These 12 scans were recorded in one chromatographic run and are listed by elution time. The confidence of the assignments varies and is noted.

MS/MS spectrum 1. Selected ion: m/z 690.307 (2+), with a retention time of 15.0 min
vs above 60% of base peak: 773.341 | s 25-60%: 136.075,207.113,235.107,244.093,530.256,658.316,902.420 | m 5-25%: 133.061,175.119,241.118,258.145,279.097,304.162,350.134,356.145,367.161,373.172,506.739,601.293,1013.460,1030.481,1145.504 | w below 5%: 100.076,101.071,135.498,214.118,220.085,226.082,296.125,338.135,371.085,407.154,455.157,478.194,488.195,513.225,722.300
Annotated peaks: none made
Suggested sequence: unidentified

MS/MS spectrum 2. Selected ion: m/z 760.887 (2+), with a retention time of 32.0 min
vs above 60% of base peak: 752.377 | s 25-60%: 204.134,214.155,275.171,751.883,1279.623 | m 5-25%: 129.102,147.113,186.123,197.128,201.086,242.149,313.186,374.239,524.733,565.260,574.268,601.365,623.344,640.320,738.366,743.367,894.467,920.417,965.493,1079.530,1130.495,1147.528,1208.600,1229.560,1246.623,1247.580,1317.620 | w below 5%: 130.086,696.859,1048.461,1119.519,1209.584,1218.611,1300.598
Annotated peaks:
147.113	y1
204.134	y2
275.171	y3
374.239	y4
601.365	y7
738.366	y8
894.467	y10
965.493	y11
1079.530	y12
1208.600	y13
1279.623	y14
640.320	y14^2
696.859	y15^2
242.149	b2
313.186	b3
920.417	b9
1048.461	b11
1147.528	b12
1246.623	b13
1317.620	b14
129.102	y1-18
130.086	y1-17
186.123	y2-18
1130.495	b12-17
1229.560	b13-17
1300.598	b14-17
214.155	a2
1218.611	a13
751.883	precursor-18^2
752.377	precursor-17^2
201.086	internal AE
Suggested sequence: QIAENAGVDGAVVAGK and a sodium ion in place of a proton (+21.982 Da), position not fixed by the fragments, 90%

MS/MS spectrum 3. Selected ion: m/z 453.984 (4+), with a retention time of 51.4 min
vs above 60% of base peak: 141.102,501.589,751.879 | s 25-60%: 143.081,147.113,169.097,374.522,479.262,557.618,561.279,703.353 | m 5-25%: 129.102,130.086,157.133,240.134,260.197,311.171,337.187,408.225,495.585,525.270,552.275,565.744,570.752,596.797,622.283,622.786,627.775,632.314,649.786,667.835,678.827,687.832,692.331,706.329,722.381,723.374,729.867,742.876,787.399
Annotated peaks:
147.113	y1
260.197	y2
561.279	y11^2
596.797	y12^2
632.314	y13^2
667.835	y14^2
703.353	y15^2
751.879	y16^2
787.399	y17^2
143.081	b2
240.134	b3
311.171	b4
408.225	b5
479.262	b6
129.102	y1-18
130.086	y1-17
552.275	y11-18^2
742.876	y16-18^2
141.102	internal AP-28
169.097	internal AP
337.187	internal APAP
Suggested sequence: AAPAPAAAAPAGPSAETILK with a calcium ion in place of two protons (+37.947 Da); the site is not settled, 90%

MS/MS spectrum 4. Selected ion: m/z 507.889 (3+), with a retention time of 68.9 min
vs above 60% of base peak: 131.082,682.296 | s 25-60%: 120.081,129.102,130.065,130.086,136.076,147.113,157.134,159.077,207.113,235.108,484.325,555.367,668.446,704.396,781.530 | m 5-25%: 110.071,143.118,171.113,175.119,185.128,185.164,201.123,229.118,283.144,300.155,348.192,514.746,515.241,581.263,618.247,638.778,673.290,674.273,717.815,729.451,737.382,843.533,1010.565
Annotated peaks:
147.113	y1
581.263	y10^2
638.778	y11^2
682.296	y12^2
717.815	y13^2
159.077	b2
129.102	y1-18
130.086	y1-17
348.192	y3-17
673.290	y12-18^2
131.082	a2
120.081	immonium F
Suggested sequence: SASDDQPFSALAFK + a calcium ion in place of two protons (+37.947 Da) (site open), 40%; else other, 60%

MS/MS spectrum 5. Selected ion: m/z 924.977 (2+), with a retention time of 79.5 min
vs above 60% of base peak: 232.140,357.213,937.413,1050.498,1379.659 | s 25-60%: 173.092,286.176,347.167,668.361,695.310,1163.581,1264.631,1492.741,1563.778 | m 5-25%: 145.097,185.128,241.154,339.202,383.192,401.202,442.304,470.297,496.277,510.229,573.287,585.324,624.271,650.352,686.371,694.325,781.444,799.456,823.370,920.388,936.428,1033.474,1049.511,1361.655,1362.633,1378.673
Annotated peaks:
232.140	y2
347.167	y3
510.229	y4
624.271	y5
695.310	y6
823.370	y7
937.413	y8
1050.498	y9
1163.581	y10
1264.631	y11
1379.659	y12
1492.741	y13
1563.778	y14
173.092	b2
286.176	b3
357.213	b4
470.297	b5
585.324	b6
686.371	b7
799.456	b8
920.388	y8-17
1033.474	y9-17
1361.655	y12-18
1362.633	y12-17
339.202	b4-18
668.361	b7-18
781.444	b8-18
145.097	a2
442.304	a5
185.128	internal AI
401.202	internal ALDT
Suggested sequence: TAIALDTILNQANYN(deam)GR, 99%

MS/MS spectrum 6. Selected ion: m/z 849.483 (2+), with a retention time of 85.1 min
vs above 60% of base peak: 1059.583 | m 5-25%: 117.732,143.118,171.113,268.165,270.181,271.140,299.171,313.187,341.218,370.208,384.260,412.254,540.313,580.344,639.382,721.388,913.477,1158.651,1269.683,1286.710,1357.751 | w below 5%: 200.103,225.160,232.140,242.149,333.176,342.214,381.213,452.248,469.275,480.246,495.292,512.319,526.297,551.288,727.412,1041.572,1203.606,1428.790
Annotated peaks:
333.176	y3
480.246	y4
721.388	y7
1059.583	y11
1158.651	y12
1286.710	y13
1357.751	y14
1428.790	y15
171.113	b2
270.181	b3
341.218	b4
412.254	b5
540.313	b6
639.382	b7
1041.572	y11-18
1269.683	y13-17
143.118	a2
384.260	a5
512.319	a6
200.103	internal AQ
242.149	internal VAA
268.165	internal PLG
271.140	internal AAQ
299.171	internal AQV
313.187	internal AGLA
370.208	internal VAAQ
Suggested sequence: GIVAAQVPLGAGLAFADK, 99%

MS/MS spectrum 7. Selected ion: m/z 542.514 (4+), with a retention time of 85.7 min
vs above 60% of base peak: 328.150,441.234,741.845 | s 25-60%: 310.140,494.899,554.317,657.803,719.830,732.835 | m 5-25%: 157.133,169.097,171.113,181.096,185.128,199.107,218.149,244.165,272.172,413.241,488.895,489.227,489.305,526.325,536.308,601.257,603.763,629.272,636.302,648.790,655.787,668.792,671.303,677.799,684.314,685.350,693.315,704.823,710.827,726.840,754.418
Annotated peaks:
218.149	y2
489.305	y5
601.257	y11^2
657.803	y12^2
693.315	y13^2
741.845	y14^2
199.107	b2
328.150	b3
441.234	b4
554.317	b5
648.790	y12-18^2
684.314	y13-18^2
732.835	y14-18^2
181.096	b2-18
310.140	b3-18
536.308	b5-18
171.113	a2
413.241	a4
526.325	a5
157.133	internal AL-28
169.097	internal PA
185.128	internal AL
Suggested sequence: PTEILMPALSPTMEEGTLAK plus a calcium ion in place of two protons (+37.947 Da), site not determined, 90%

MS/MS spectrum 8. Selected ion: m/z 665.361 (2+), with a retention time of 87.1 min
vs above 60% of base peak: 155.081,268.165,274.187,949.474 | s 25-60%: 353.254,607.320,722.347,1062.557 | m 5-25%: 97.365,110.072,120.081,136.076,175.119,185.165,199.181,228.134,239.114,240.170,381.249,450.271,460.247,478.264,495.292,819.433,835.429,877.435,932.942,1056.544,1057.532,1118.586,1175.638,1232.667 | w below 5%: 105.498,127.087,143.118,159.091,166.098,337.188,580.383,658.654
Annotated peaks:
175.119	y1
274.187	y2
460.247	y4
607.320	y5
722.347	y6
835.429	y7
949.474	y8
1062.557	y9
1175.638	y10
1232.667	y11
155.081	b2
268.165	b3
381.249	b4
495.292	b5
1056.544	b10
478.264	b5-17
127.087	a2
240.170	a3
353.254	a4
228.134	internal IN
120.081	immonium F
Suggested sequence: PGLINLDFADVR, 99%

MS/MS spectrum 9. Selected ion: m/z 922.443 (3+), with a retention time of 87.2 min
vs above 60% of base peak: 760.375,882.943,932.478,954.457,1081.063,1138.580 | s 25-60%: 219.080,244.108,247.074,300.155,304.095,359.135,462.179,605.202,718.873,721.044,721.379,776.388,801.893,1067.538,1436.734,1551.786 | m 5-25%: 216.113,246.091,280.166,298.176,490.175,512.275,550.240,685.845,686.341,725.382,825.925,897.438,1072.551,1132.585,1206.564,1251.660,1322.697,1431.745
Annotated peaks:
550.240	y6
760.375	y8
897.438	y9
954.457	y10
1067.538	y11
1138.580	y12
1251.660	y13
1322.697	y14
1436.734	y16
718.873	y16^2
776.388	y17^2
825.925	y18^2
882.943	y19^2
932.478	y20^2
1081.063	y23^2
247.074	b2
304.095	b3
490.175	b4
605.202	b5
1072.551	y23-17^2
219.080	a2
462.179	a4
216.113	internal GW-28
244.108	internal GW
280.166	internal PSI-18
298.176	internal PSI
359.135	internal GWD
Suggested sequence: DMGWDPSIVNVN[+0.9840]GGAIAIGHPIGASGCR, 90%

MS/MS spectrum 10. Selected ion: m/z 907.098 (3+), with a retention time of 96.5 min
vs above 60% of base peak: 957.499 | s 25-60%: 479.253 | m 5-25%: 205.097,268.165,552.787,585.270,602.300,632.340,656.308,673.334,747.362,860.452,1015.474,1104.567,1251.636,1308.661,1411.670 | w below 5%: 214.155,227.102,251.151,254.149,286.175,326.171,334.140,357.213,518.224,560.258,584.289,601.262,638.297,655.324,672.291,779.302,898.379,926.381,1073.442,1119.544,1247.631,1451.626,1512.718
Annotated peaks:
632.340	y5
747.362	y6
860.452	y7
957.499	y8
479.253	y8^2
1104.567	y9
552.787	y9^2
1251.636	y10
1308.661	y11
1411.670	y12
1512.718	y13
286.175	b3
357.213	b4
602.300	b6
673.334	b7
268.165	b3-18
584.289	b6-18
585.270	b6-17
655.324	b7-18
656.308	b7-17
205.097	internal GF
326.171	internal PID
Suggested sequence: ATIANMAP[+15.9949]EYGATCGFFPIDNETLR via the M+1 peak, 90%

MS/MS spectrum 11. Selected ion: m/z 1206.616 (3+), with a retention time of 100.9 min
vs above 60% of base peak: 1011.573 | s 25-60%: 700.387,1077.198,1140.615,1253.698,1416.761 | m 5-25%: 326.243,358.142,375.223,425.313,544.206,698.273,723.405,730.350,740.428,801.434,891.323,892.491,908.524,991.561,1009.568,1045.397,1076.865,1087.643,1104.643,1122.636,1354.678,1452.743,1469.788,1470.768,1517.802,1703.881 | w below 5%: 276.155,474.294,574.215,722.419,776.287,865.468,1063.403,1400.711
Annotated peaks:
276.155	y2
375.223	y3
474.294	y4
700.387	y6
801.434	y7
1011.573	y9
1140.615	y10
1416.761	y12
1517.802	y13
1703.881	y15
326.243	b3
425.313	b4
740.428	b7
908.524	b9
1009.568	b10
1253.698	b12
722.419	b7-18
723.405	b7-17
991.561	b10-18
1104.643	b11-18
1452.743	b14-17
Suggested sequence: VILVNSNPATIMTDPEM(ox)ADATYIEPITPEVVEK via the M+1 peak, 70%; else VILVNSNPATIM(ox)TDPEMADATYIEPITPEVVEK via the M+1 peak, 10%; else VILVNSNPATIMTDP(ox)EMADATYIEPITPEVVEK via the M+1 peak, 5%

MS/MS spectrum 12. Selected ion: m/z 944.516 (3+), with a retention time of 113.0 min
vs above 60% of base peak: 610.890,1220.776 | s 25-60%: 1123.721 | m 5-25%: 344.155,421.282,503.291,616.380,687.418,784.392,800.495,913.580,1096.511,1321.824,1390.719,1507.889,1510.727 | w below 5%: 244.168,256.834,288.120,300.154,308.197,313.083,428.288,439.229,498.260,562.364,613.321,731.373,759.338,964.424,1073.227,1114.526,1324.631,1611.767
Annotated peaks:
503.291	y5
616.380	y6
687.418	y7
800.495	y8
913.580	y9
1123.721	y11
562.364	y11^2
1220.776	y12
610.890	y12^2
1321.824	y13
1507.889	y15
344.155	b4
784.392	b9
1114.526	b13
1324.631	b15
1510.727	b17
1611.767	b18
439.229	b5-18
1096.511	b13-18
288.120	internal GET
300.154	internal IGE
308.197	internal PPL
421.282	internal PPLL
498.260	internal PIGET
Suggested sequence: NAGTIGGNVAN(deam)GSPIGETPPLLIALGASLR, 80%; else other, 20%

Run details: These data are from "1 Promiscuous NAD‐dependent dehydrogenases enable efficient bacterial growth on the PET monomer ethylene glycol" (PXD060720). The sample derives from Paracoccus denitrificans SD1. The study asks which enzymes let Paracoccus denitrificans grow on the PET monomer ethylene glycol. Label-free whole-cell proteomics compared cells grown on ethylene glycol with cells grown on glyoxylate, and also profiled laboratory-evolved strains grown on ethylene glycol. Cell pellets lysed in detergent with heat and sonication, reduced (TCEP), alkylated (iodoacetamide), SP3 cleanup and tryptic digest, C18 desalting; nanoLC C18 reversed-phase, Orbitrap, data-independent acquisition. Experimental condition: material: cells. Digestion was done with trypsin. Instrument used: Orbitrap Exploris 480. Fragmentation used: HCD.